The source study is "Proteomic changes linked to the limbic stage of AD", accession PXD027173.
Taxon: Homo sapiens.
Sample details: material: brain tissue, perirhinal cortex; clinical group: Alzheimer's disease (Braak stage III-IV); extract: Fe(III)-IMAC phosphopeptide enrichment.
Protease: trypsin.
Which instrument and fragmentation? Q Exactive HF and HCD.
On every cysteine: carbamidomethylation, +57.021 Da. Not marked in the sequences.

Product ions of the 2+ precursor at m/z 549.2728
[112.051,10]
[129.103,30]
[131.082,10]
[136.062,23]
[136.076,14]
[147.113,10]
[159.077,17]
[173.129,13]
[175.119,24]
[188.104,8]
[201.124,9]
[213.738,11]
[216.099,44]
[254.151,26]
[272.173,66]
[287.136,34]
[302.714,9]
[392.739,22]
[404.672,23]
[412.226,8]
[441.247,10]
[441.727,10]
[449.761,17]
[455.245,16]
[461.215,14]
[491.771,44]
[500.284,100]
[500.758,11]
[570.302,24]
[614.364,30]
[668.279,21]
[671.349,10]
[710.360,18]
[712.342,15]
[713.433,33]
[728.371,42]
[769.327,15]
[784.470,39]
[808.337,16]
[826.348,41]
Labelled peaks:
mz,ion
175.119,y1
188.104,a2
216.099,b2
287.136,b3
392.739,y7-H3PO4^2+
441.727,y7^2+
449.761,y8-H3PO4^2+
500.284,p-H3PO4^2+
614.364,y5-H3PO4
712.342,y5
713.433,y6-H3PO4
784.470,y7-H3PO4
Possible peptides:
1. TNAVS[+79.9663]EIKR, confident, 99%
Chemical formula: C42H77N14O18P
Error: +3.0 ppm
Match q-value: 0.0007
Source protein: Drebrin-like protein (DBNL, Q9UJU6)
Measured neutral mass: 1096.531 Da
Stretches of unproven order: T1-N2, S5-K8